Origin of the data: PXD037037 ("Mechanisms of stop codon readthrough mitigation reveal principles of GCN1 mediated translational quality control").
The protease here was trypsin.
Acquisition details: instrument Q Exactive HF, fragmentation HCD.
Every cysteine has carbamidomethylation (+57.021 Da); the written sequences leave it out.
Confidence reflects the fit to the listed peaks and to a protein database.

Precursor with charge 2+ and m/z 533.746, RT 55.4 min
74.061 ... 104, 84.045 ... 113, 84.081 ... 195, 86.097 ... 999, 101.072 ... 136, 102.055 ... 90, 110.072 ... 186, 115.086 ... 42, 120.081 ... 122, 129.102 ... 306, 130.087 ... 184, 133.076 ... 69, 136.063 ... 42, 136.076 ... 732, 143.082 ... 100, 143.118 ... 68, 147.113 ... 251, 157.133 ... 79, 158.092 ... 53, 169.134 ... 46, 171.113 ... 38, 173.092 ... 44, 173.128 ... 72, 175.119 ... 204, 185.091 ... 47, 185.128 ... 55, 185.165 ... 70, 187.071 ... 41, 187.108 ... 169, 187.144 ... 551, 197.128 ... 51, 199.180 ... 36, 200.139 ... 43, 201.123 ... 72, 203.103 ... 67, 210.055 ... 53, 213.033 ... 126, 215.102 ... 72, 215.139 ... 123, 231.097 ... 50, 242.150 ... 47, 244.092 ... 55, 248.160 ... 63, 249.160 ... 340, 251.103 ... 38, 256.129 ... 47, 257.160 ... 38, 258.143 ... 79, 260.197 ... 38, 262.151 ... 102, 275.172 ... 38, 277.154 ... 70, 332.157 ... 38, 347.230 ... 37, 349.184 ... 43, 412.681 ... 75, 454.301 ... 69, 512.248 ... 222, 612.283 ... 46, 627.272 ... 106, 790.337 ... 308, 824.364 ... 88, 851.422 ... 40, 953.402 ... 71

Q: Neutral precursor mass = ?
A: Subtract 1.00728 from the m/z and multiply the result by 2: 1065.477 Da.

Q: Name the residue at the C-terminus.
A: R = arginine.

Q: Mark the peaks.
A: [(86.097, "immonium L/I"), (136.076, "immonium Y"), (158.092, "y1-17"), (175.119, "y1"), (249.160, "a2"), (251.103, "internal YS"), (262.151, "y2"), (277.154, "b2"), (332.157, "y3-17"), (349.184, "y3"), (512.248, "y4"), (627.272, "y5"), (790.337, "y6"), (953.402, "y7")]

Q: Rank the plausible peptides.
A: LYYDYSSR
Match confidence: very strong, 99%

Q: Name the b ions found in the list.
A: b2.

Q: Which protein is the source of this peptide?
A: Uterine Lumin Expressed/locailized (ule-5, Q9XWT3, Caenorhabditis elegans), residues 49 to 56.

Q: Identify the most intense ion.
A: The signal at m/z 86.097 corresponds to immonium L/I, namely the immonium ion of leucine or isoleucine.

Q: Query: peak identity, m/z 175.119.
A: What appears at m/z 175.119 is y1, namely the last residue (R), charge 1+.